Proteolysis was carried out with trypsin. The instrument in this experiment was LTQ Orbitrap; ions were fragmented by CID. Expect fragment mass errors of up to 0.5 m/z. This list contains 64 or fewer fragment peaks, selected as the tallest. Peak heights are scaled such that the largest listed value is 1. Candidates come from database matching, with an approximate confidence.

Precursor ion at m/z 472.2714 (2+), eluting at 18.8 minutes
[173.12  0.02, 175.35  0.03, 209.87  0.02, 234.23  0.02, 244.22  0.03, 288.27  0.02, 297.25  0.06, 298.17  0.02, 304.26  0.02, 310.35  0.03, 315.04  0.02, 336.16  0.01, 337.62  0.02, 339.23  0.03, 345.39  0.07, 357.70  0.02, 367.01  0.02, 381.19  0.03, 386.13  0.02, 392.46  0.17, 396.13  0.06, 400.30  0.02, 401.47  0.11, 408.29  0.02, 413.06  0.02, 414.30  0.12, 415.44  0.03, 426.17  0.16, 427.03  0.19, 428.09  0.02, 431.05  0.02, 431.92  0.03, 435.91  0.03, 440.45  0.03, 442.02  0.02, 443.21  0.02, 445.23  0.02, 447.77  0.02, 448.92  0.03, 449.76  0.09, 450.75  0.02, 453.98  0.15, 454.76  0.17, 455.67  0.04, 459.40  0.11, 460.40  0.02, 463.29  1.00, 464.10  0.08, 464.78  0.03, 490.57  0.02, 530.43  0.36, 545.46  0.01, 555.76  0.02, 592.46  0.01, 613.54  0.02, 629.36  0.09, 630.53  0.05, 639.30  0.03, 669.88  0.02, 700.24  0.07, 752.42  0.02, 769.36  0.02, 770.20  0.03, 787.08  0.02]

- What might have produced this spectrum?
  #1 AATAVANGLR (99%)

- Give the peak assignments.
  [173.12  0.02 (unassigned), 175.35  0.03 (y1), 209.87  0.02 (unassigned), 234.23  0.02 (unassigned), 244.22  0.03 (b3), 288.27  0.02 (unassigned), 297.25  0.06 (b4-H2O), 298.17  0.02 (unassigned), 304.26  0.02 (unassigned), 310.35  0.03 (unassigned), 315.04  0.02 (unassigned), 336.16  0.01 (unassigned), 337.62  0.02 (unassigned), 339.23  0.03 (unassigned), 345.39  0.07 (y3), 357.70  0.02 (unassigned), 367.01  0.02 (unassigned), 381.19  0.03 (unassigned), 386.13  0.02 (unassigned), 392.46  0.17 (y8-H2O++), 396.13  0.06 (unassigned), 400.30  0.02 (unassigned), 401.47  0.11 (y8++), 408.29  0.02 (unassigned), 413.06  0.02 (unassigned), 414.30  0.12 (b5), 415.44  0.03 (b5 isotope), 426.17  0.16 (unassigned), 427.03  0.19 (unassigned), 428.09  0.02 (unassigned), 431.05  0.02 (unassigned), 431.92  0.03 (unassigned), 435.91  0.03 (unassigned), 440.45  0.03 (unassigned), 442.02  0.02 (unassigned), 443.21  0.02 (unassigned), 445.23  0.02 (unassigned), 447.77  0.02 (unassigned), 448.92  0.03 (unassigned), 449.76  0.09 (unassigned), 450.75  0.02 (unassigned), 453.98  0.15 (unassigned), 454.76  0.17 (unassigned), 455.67  0.04 (unassigned), 459.40  0.11 (y4), 460.40  0.02 (y4 isotope), 463.29  1.00 (precursor-H2O++), 464.10  0.08 (unassigned), 464.78  0.03 (unassigned), 490.57  0.02 (unassigned), 530.43  0.36 (y5), 545.46  0.01 (unassigned), 555.76  0.02 (unassigned), 592.46  0.01 (unassigned), 613.54  0.02 (unassigned), 629.36  0.09 (y6), 630.53  0.05 (y6 isotope), 639.30  0.03 (b8-NH3), 669.88  0.02 (unassigned), 700.24  0.07 (unassigned), 752.42  0.02 (unassigned), 769.36  0.02 (unassigned), 770.20  0.03 (unassigned), 787.08  0.02 (unassigned)]

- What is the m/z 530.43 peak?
  The annotation at m/z 530.43 is y5, which stands for the last 5 residues (ANGLR), charge 1+.